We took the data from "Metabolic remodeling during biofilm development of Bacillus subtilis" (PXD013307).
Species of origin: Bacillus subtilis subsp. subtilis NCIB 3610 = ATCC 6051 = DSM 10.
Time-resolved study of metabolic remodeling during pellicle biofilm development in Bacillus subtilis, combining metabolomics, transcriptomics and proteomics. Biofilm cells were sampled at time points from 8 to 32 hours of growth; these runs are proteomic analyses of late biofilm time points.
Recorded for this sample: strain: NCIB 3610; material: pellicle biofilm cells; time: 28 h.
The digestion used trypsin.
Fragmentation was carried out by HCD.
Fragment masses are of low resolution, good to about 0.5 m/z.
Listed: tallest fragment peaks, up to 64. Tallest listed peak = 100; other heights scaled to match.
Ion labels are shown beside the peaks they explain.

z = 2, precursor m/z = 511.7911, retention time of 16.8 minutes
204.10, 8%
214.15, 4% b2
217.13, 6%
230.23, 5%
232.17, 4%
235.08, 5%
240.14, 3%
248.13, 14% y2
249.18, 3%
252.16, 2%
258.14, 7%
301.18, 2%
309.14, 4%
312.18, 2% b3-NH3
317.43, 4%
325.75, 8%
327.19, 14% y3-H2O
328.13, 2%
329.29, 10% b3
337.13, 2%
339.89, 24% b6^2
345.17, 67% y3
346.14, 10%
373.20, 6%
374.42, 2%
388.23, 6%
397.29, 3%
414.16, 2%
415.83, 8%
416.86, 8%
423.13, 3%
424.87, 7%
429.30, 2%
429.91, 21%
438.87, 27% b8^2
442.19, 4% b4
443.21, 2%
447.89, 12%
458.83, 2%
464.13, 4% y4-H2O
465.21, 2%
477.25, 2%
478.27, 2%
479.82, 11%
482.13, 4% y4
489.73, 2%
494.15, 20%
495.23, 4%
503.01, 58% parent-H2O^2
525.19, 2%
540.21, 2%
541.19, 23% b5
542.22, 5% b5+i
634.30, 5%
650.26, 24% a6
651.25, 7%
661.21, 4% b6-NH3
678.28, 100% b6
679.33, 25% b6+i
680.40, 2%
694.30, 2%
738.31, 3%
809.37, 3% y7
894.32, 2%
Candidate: GRDIVHPTK [99%]
Chemical formula: C44H75N15O13
Precursor error: +0.8 ppm
Bond coverage: 7 of 8
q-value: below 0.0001
Protein match: Antilisterial bacteriocin subtilosin biosynthesis protein AlbA (albA, P71011)
Residues: 300-308
Protein's organism: Bacillus subtilis
Precursor neutral mass: 1021.568 Da
Order not fixed by the main ion series: G1-R2